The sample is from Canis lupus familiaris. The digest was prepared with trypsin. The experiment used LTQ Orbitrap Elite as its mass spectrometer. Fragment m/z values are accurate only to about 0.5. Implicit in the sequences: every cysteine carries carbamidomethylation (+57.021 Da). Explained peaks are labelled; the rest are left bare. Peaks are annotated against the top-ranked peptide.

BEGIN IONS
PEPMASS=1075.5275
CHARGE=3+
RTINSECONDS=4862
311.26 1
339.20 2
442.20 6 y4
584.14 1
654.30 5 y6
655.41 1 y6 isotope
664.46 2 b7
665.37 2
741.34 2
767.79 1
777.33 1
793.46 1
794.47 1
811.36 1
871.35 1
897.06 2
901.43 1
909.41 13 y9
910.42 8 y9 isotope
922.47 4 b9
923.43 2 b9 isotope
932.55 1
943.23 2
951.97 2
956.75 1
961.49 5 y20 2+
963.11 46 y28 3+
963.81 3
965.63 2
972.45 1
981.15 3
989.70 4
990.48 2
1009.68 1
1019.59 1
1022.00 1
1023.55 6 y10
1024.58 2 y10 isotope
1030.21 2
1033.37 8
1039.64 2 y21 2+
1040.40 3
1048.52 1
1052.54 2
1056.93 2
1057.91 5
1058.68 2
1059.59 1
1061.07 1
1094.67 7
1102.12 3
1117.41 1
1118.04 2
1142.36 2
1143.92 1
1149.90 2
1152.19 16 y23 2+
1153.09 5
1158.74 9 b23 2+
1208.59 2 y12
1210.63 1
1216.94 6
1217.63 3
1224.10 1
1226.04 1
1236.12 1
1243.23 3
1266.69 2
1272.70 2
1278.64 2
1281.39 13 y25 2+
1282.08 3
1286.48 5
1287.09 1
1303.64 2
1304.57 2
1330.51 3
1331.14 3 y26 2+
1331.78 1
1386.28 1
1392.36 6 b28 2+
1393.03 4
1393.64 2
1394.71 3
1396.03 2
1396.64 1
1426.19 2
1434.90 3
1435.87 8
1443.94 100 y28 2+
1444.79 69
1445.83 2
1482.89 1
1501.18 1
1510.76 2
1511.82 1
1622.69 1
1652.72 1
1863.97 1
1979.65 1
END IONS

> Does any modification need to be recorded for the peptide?
Modifications to report: none.

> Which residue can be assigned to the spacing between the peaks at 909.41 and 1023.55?
Here the gap is 114.14, a match for asparagine (N) with its residue mass of 114.04.

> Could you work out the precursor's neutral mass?
The calculation (m/z − 1.00728) × 3 returns 3223.561 Da.

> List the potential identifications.
AGPIPEVEEPQRPGQEGTSGNANPASPDLGPR
Estimated probability: 99%

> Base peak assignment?
m/z 1443.94 = y28 2+; the last 28 residues (PEVEEPQRPGQEGTSGNANPASPDLGPR), charge 2+.

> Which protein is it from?
Epidermal growth factor receptor kinase substrate 8-like protein 1 (EPS8L1, A0A8C0YSF6), residues 243 to 274; the same sequence is also encoded elsewhere (other genes: 2).